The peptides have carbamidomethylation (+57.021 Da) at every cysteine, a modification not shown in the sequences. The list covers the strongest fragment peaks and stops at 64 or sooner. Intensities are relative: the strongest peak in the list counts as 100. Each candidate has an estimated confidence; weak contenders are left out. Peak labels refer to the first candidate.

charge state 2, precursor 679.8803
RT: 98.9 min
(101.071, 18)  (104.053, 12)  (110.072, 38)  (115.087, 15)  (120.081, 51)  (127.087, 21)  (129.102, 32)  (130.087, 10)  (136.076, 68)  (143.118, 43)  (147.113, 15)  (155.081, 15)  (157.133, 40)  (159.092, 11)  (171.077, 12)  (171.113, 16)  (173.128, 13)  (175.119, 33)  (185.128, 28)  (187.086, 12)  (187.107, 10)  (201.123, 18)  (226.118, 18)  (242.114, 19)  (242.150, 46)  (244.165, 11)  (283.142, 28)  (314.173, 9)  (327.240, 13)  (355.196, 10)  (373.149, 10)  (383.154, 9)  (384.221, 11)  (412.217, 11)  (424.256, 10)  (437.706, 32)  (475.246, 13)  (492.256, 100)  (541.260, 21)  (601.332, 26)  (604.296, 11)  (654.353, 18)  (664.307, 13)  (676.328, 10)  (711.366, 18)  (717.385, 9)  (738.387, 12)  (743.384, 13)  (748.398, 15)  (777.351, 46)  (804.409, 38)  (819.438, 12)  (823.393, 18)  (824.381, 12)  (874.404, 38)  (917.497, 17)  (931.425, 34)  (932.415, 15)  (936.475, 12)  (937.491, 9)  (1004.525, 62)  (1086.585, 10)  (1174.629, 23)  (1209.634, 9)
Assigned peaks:
147.113: y1
475.246: y4
604.296: y5
804.409: y7
917.497: y8
1004.525: y9
1174.629: y11
185.128: b2
242.150: b3
129.102: y1-H2O
130.087: y1-NH3
424.256: b5-H2O
157.133: a2
101.071: Q immonium
Call: ALGISISLEQAEK (99%)
Bonds covered: 8 of 12
Protein match: Mitochondrial adenyl nucleotide antiporter SLC25A23 (Slc25a23, Q6GQS1)
Residues: 107-119
Taxon: Mus musculus
Observed mass: 1357.746 Da

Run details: The sample was obtained from Mus musculus. Experimental condition: genotype: wild type; material: lung; extract: integral membrane fraction (carbonate-extracted); time: adult. The protein sample was treated with trypsin for digestion.